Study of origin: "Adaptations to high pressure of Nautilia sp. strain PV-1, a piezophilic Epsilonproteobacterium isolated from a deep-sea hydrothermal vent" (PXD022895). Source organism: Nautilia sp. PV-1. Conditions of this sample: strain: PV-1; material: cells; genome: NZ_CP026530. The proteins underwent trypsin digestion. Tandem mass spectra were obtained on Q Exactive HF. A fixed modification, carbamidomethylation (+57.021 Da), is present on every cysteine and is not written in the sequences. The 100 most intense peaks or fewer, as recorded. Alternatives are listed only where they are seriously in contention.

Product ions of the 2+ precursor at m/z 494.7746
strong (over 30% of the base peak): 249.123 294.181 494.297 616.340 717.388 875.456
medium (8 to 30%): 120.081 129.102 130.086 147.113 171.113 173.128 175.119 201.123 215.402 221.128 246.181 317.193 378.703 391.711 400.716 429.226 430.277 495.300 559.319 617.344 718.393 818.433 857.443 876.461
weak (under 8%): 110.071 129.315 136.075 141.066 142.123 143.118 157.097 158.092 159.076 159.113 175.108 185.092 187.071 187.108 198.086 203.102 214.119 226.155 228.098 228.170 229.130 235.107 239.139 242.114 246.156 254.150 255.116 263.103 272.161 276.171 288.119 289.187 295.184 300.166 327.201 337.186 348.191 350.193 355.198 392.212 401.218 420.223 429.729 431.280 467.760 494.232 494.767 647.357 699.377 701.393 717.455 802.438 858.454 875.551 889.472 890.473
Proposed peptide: LGTTGEIAAR (almost certain, 99%)
PTMs: none; Calculated mass: 987.5349 Da; Share of listed intensity explained: 47%; Backbone bonds with an ion: 9 of 9; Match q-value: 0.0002; Protein: Binding component of abc transporter (NAMH_0584, B9L8P2); Residues: 151-160; Precursor neutral mass: 987.535 Da; Residues whose order the peaks leave open: none
Explained peaks: 175.119 is y1+ +R, 246.156 is y2+ +A, 317.193 is y3+ +A, 430.277 is y4+ +I, 559.319 is y5+ +E, 616.340 is y6+ +G, 717.388 is y7+ +T, 818.433 is y8+ +T, 875.456 is y9+ +G, 171.113 is b2+ +LG, 272.161 is b3+ +T, 158.092 is y1-NH3+, 229.130 is y2-NH3+, 300.166 is y3-NH3+, 699.377 is y7-H2O+, 350.193 is y7-H2O++, 400.716 is y8-H2O++, 857.443 is y9-H2O+, 429.226 is y9-H2O++, 254.150 is b3-H2O+, 355.198 is b4-H2O+, 143.118 is a2+, 141.066 is internal GT-H2O, 159.076 is internal GT, 175.108 is internal TT-CO, 185.092 is internal TT-H2O, 187.071 is internal GE, 203.102 is internal TT, 288.119 is internal TGE, 401.218 is y8-H2O++ M+1, 429.729 is y9-H2O++ M+1, 431.280 is y4+ M+1, 617.344 is y6+ M+1, 718.393 is y7+ M+1, 858.454 is y9-H2O+ M+1, 876.461 is y9+ M+1